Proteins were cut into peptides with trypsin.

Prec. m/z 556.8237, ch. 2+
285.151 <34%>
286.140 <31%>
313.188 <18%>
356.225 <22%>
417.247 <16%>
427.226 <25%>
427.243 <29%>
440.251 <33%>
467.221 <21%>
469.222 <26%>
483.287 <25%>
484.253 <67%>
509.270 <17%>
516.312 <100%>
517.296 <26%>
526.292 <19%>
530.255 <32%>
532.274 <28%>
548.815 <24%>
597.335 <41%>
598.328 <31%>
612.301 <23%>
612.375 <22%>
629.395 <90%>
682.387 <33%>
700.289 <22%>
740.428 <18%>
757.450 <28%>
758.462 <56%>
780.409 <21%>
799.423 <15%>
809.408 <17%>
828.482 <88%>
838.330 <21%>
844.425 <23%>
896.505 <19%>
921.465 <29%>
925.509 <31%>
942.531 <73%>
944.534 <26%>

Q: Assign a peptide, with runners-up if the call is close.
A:
* (cam)-INAQIVAQAK (0.85)
* anything else (0.15)

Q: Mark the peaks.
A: 417.247 -> y4, 516.312 -> y5, 629.395 -> y6, 757.450 -> y7, 828.482 -> y8, 942.531 -> y9, 285.151 -> b2, 484.253 -> b4, 597.335 -> b5, 612.375 -> y6-NH3, 740.428 -> y7-NH3, 925.509 -> y9-NH3, 467.221 -> b4-NH3, 427.226 -> int NAQI